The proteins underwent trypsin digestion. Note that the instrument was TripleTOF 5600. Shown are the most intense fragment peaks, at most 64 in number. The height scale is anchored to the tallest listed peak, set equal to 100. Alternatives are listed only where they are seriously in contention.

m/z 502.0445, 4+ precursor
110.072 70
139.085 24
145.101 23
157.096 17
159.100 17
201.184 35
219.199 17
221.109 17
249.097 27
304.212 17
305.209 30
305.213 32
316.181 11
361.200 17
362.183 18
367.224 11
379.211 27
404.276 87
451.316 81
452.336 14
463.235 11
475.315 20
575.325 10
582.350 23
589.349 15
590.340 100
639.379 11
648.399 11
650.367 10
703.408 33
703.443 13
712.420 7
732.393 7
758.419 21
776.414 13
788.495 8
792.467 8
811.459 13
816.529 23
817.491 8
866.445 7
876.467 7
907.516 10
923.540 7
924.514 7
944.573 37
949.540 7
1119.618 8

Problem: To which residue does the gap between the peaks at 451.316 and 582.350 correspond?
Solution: Gap 131.034: methionine (M), residue mass 131.040.

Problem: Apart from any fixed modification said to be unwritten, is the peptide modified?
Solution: Yes, the peptide carries an iTRAQ 8-plex tag on the N-terminus and an iTRAQ 8-plex tag on K12.

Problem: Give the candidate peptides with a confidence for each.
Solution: [iTRAQ8plex]-VADLLQHITQMK[iTRAQ8plex] (prob. 99%)

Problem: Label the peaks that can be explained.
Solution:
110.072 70 H immonium
139.085 24 unassigned
145.101 23 unassigned
157.096 17 unassigned
159.100 17 unassigned
201.184 35 unassigned
219.199 17 unassigned
221.109 17 unassigned
249.097 27 unassigned
304.212 17 unassigned
305.209 30 whole tag
305.213 32 unassigned
316.181 11 unassigned
361.200 17 unassigned
362.183 18 unassigned
367.224 11 unassigned
379.211 27 unassigned
404.276 87 b1
451.316 81 y1
452.336 14 unassigned
463.235 11 unassigned
475.315 20 b2
575.325 10 unassigned
582.350 23 y2
589.349 15 b8-NH3^2
590.340 100 b3
639.379 11 b9-H2O^2
648.399 11 unassigned
650.367 10 unassigned
703.408 33 b10-H2O^2
703.443 13 b4
712.420 7 b10^2
732.393 7 unassigned
758.419 21 unassigned
776.414 13 unassigned
788.495 8 unassigned
792.467 8 unassigned
811.459 13 y4
816.529 23 b5
817.491 8 unassigned
866.445 7 unassigned
876.467 7 unassigned
907.516 10 y5-NH3
923.540 7 unassigned
924.514 7 unassigned
944.573 37 b6
949.540 7 unassigned
1119.618 8 unassigned

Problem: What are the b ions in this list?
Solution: b1, b2, b3, b4, b5, b6 and b10.

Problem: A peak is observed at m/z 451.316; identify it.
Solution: m/z 451.316 is labelled y1, which refers to the last residue (K), charge 1+.

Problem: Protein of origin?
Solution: protein-tyrosine-phosphatase (PTPRM, A0ABI7WEI9), residues 920 to 931 (shared; other genes: 1).